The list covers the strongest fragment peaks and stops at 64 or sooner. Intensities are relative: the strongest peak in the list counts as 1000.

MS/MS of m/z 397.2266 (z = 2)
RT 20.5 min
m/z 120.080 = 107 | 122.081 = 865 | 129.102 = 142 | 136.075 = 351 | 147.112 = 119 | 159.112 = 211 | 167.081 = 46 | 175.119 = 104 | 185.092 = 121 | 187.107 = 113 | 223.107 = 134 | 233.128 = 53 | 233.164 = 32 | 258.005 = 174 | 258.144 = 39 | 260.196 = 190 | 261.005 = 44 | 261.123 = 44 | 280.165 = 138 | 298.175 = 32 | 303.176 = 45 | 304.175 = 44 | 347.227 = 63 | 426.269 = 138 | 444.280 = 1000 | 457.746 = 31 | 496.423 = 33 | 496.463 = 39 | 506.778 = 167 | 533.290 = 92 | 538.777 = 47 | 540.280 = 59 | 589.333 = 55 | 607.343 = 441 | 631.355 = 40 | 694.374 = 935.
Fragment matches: 147.11 is y1 +K, 260.20 is y2 +L, 347.23 is y3 +S, 444.28 is y4 +P, 607.34 is y5 +Y, 304.18 is y5²⁺, 694.37 is y6 +S, 187.11 is b2 +VS, 129.10 is y1-H2O, 426.27 is y4-H2O, 589.33 is y5-H2O, 159.11 is a2, 167.08 is internal PS-H2O, 185.09 is internal PS, 233.13 is internal YP-CO, 261.12 is internal YP, 280.17 is internal PSL-H2O, 298.18 is internal PSL, 136.08 is imm Y
Candidates:
1. VSYPSLK (99%)
Precursor error: +0.6 ppm
Protein match: Dynein heavy chain (SS50377_11139, V6M597)
Residues: 2322-2328

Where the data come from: Sample source (organism): Spironucleus salmonicida. The study looks at the endocytic system of Giardia lamblia and related metamonads, including clathrin heavy chain (CHC) and light chain across lineages. For Spironucleus salmonicida, HA-tagged CHC interactors were identified by native (non-cross-linked) co-immunoprecipitation, with co-IPs from non-transgenic wild-type parasites as controls. Conditions of this sample: extract: native anti-HA co-immunoprecipitation eluate. Enzyme used for proteolysis: trypsin. Instrument for these spectra: Orbitrap Fusion Lumos.